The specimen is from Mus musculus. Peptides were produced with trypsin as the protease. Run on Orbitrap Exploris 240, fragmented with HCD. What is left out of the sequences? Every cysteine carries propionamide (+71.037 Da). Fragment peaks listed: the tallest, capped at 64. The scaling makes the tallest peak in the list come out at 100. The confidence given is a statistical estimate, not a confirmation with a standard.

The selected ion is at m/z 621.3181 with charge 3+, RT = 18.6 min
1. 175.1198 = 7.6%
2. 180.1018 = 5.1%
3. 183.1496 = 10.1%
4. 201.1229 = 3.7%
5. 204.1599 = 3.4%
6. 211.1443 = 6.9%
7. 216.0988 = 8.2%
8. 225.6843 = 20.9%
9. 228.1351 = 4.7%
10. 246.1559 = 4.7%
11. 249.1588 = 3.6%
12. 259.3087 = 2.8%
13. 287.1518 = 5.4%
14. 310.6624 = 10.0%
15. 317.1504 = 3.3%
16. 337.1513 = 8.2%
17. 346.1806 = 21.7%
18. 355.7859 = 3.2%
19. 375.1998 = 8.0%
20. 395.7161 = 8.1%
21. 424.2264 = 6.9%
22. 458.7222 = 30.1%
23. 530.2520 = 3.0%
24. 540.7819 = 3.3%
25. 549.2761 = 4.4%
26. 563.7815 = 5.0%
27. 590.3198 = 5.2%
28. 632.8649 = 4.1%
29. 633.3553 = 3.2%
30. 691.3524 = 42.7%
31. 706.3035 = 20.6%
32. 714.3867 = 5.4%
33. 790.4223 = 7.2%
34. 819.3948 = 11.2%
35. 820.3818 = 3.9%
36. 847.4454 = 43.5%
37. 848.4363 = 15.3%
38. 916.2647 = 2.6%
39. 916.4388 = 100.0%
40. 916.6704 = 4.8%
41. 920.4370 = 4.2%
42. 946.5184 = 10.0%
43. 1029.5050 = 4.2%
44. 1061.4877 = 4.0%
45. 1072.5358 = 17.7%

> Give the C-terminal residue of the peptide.
Arginine, i.e. R.

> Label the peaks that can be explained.
y1 +R (175.12) | y2 +A (246.16) | y3 +E (375.20) | y6 +SED (706.30) | y7 +L (819.39) | y8 +P (916.44) | y8(2+) (458.72) | y10 +GV (1072.54) | b6 (549.28) | b7(2+) +A (310.66) | b8 +A (691.35) | b8(2+) (346.18) | b9 +V (790.42) | b9(2+) (395.72) | b10 +G (847.45) | b10(2+) (424.23) | b11 +V (946.52) | PL-CO internal (183.15) | LS internal (201.12) | PL internal (211.14) | AVG internal (228.14)

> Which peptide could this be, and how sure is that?
HVSPAGAAVGVPLSEDEAR
Certainty: 99%

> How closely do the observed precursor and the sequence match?
m/z calculated: 621.3183. Resulting error: -0.3 ppm.